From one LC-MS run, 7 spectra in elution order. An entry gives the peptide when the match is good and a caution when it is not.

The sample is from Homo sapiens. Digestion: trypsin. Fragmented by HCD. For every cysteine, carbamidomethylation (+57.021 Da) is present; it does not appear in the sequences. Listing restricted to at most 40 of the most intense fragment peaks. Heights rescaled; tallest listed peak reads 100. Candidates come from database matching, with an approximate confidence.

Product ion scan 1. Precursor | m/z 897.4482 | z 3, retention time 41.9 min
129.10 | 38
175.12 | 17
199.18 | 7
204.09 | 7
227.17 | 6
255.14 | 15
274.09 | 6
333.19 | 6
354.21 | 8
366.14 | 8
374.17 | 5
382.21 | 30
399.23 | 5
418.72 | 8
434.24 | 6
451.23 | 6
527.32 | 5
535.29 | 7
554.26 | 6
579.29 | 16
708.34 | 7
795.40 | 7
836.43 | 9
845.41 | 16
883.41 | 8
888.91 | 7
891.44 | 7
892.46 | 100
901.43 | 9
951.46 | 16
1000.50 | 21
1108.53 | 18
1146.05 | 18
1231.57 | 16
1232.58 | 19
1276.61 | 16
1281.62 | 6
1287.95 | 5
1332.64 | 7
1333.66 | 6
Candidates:
1. KVGNPFELDTQQGPQVDKEQFER with an M+1 precursor 90%
Bond coverage: 10 of 22; Observed mass: 2689.323 Da (M+1 peak)
Assignments: 175.12 -> y1+, 382.21 -> b4-NH3+, 399.23 -> b4+, 418.72 -> y6++, 434.24 -> b8-H2O++, 451.23 -> y3+, 579.29 -> y4+, 708.34 -> y5+, 836.43 -> y6+, 845.41 -> y14++, 891.44 -> parent-NH3+++, 951.46 -> y7+, 1000.50 -> b9+, 1146.05 -> y19++, 1231.57 -> y21++, 1332.64 -> y11+

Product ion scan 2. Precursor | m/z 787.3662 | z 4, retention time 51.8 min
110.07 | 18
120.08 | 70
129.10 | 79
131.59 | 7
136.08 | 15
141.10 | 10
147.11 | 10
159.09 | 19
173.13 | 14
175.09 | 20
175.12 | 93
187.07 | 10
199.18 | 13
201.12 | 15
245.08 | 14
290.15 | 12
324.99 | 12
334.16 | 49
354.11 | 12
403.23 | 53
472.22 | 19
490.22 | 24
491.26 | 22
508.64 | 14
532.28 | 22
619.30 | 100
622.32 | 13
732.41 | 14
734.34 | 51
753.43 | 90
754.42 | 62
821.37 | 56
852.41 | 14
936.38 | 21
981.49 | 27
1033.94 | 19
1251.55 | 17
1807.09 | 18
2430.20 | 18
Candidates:
1. KDLGHAQMVVDELFSSHSDLDSDSELDR with an M+1 precursor 90%
Bond coverage: 11 of 27; Observed mass: 3145.436 Da (M+1 peak)
Assignments: 110.07 -> imm(H), 120.08 -> imm(F), 175.12 -> y1+, 245.08 -> int(DE), 290.15 -> y2+, 403.23 -> y3+, 532.28 -> y4+, 619.30 -> y5+, 622.32 -> b6+, 734.34 -> y6+, 821.37 -> y7+, 936.38 -> y8+, 1033.94 -> y18++, 1251.55 -> y11+

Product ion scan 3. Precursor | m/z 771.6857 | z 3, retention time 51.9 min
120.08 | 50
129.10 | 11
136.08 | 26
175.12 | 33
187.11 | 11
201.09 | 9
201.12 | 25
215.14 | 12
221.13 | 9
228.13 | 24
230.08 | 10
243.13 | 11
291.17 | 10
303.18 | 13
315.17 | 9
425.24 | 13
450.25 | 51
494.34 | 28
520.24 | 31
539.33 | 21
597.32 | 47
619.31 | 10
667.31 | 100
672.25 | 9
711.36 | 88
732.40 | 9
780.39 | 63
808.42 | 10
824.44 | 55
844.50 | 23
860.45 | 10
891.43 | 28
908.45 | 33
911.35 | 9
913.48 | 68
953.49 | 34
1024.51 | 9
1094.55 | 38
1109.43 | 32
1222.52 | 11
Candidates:
1. ISDQDNDGTLNDAELNFFQR with an M+1 precursor 90%
Bond coverage: 8 of 19; Observed mass: 2312.035 Da (M+1 peak)
Assignments: 120.08 -> imm(F), 175.12 -> y1+, 201.12 -> b2+, 303.18 -> y2+, 450.25 -> y3+, 597.32 -> y4+, 711.36 -> y5+, 824.44 -> y6+, 953.49 -> y7+

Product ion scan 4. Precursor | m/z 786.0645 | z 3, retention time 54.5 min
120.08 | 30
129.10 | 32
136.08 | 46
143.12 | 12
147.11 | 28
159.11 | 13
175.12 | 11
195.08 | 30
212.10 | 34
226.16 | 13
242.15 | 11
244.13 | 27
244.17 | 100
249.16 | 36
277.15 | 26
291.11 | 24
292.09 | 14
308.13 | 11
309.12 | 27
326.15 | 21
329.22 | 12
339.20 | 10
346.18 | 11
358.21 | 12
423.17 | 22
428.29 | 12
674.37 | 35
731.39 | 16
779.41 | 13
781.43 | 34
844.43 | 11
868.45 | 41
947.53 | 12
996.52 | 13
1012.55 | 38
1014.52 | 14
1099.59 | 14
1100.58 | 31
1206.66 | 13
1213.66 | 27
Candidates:
1. NPNNMQVLYTALQHSSELAPK with an M+1 precursor 90%
Bond coverage: 9 of 20; Observed mass: 2355.172 Da (M+1 peak)
Assignments: 129.10 -> y1-H2O+, 136.08 -> imm(Y), 147.11 -> y1+, 195.08 -> b2-NH3+, 212.10 -> b2+, 226.16 -> y2-H2O+, 242.15 -> int(LQ), 244.17 -> y2+, 249.16 -> int(LY-CO), 277.15 -> int(LY), 308.13 -> b3-H2O+, 309.12 -> b3-NH3+, 326.15 -> b3+, 423.17 -> b4-NH3+, 428.29 -> y4+, 731.39 -> y7+, 779.41 -> y14++, 868.45 -> y8+, 996.52 -> y9+

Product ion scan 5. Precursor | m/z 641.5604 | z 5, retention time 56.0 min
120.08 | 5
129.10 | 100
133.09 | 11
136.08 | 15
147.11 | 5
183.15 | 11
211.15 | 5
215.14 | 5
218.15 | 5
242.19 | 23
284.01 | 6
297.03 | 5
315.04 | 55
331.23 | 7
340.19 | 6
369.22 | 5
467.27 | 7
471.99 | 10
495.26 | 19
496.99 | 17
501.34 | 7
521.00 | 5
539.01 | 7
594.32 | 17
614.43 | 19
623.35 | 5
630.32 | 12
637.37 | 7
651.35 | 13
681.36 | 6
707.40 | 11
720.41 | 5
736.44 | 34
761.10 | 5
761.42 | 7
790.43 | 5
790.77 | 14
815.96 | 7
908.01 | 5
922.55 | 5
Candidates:
1. LKPPSNVVSPLEQALSQHGAHGNNLIAVLAK with an M+1 precursor 90%
Bond coverage: 9 of 30; Observed mass: 3202.766 Da (M+1 peak)
Assignments: 129.10 -> y1-H2O+, 147.11 -> y1+, 218.15 -> y2+, 242.19 -> b2+, 331.23 -> y3+, 340.19 -> int(PLE), 495.26 -> int(PPSNV), 501.34 -> y5+, 594.32 -> int(PPSNVV), 614.43 -> y6+, 637.37 -> b6+, 736.44 -> b7+, 922.55 -> b9+

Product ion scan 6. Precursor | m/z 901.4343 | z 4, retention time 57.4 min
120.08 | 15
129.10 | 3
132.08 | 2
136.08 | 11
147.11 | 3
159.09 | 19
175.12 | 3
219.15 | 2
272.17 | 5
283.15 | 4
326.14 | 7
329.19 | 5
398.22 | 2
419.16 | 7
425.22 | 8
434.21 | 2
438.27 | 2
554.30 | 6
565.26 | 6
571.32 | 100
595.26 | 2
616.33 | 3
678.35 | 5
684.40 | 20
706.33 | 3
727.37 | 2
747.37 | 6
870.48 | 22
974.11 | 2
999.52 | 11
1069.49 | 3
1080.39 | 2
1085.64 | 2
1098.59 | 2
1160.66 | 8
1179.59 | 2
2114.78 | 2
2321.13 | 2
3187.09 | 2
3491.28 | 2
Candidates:
1. MSMKEVDEQMLNVQNKNSSYFVEWIPNNVK with an M+1 precursor 60%
Observed mass: 3601.708 Da (M+1 peak)
Assignments: 120.08 -> imm(F), 129.10 -> y1-H2O+, 136.08 -> imm(Y), 147.11 -> y1+, 159.09 -> imm(W), 326.14 -> int(PNN), 425.22 -> int(PNNV), 554.30 -> y5-NH3+, 571.32 -> y5+, 684.40 -> y6+, 706.33 -> b6+, 870.48 -> y7+, 999.52 -> y8+, 1098.59 -> y9+

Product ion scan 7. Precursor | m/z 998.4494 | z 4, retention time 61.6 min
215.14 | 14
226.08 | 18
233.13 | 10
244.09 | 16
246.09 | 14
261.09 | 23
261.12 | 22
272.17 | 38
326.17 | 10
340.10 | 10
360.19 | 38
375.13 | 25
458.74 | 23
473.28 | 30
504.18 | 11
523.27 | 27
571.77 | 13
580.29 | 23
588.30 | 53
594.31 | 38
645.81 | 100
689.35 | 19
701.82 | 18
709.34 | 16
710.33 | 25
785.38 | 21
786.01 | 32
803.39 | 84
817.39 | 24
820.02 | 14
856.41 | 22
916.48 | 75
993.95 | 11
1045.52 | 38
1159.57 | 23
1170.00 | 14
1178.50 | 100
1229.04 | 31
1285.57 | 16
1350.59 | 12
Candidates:
1. (+42.01)-YGVLDTNIENMELTPLEQDDEDDDNTLFDANHPR 60%
Observed mass: 3989.768 Da
Assignments: 272.17 -> y2+, 375.13 -> int(ENM), 504.18 -> int(ENME), 594.31 -> y5+, 709.34 -> y6+, 786.01 -> y20+++, 856.41 -> y7+, 993.95 -> parent-H2O++++, 1170.00 -> y20-NH3++, 1178.50 -> y20++, 1229.04 -> y21++, 1285.57 -> y22++